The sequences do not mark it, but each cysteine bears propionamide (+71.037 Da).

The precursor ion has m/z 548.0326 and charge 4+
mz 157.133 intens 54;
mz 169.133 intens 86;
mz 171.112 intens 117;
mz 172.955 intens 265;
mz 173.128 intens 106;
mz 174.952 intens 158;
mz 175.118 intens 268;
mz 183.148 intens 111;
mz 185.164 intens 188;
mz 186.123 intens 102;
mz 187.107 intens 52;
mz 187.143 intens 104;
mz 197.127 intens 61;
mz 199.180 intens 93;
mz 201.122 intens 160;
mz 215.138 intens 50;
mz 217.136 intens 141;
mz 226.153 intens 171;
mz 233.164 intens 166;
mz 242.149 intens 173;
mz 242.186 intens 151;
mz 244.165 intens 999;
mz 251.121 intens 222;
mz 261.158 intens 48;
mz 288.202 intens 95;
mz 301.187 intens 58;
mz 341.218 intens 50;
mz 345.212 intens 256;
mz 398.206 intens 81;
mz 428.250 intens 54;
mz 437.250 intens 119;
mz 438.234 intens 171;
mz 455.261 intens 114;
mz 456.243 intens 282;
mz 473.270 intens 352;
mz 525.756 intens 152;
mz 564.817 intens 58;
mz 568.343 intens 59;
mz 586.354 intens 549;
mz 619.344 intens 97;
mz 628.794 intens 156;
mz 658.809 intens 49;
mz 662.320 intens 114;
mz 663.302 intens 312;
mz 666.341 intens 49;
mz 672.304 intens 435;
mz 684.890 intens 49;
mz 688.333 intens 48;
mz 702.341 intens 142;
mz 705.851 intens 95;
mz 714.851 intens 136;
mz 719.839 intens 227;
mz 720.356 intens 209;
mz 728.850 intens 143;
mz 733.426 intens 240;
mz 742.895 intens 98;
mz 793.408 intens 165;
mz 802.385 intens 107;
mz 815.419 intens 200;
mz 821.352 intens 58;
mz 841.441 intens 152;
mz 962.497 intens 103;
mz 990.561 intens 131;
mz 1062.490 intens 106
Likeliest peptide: LKGEMM(ox)DLQHGSLFLQTPK
How sure: 0.60
Alternative assignments: LKGEM(ox)MDLQHGSLFLQTPK 0.40
Annotation, assuming the first: 173.128 is int SL-CO | 186.123 is int KG | 201.122 is int SL | 226.153 is y2-H2O+ | 233.164 is int LF-CO | 242.149 is int LQ | 242.186 is b2+ | 244.165 is y2+ | 261.158 is int LF | 345.212 is y3+ | 428.250 is b4+ | 455.261 is y4-H2O+ | 456.243 is y4-NH3+ | 473.270 is y4+ | 568.343 is y5-H2O+ | 586.354 is y5+ | 619.344 is y11-H2O++ | 628.794 is b11++ | 663.302 is b12-H2O++ | 672.304 is b12++ | 684.890 is y12++ | 719.839 is b13-H2O++ | 728.850 is b13++ | 733.426 is y6+ | 802.385 is b14++ | 821.352 is b7+ | 990.561 is y9+ | 1062.490 is b9+

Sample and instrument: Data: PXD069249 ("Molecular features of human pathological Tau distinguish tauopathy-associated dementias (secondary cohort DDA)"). The material is from Homo sapiens. Experimental condition: material: brain tissue, Brodmann area 39; extract: sarkosyl-insoluble fraction; clinical group: corticobasal degeneration. Proteolytic enzyme: trypsin. Mass spectrometer: Q Exactive HF. Fragmentation method: HCD.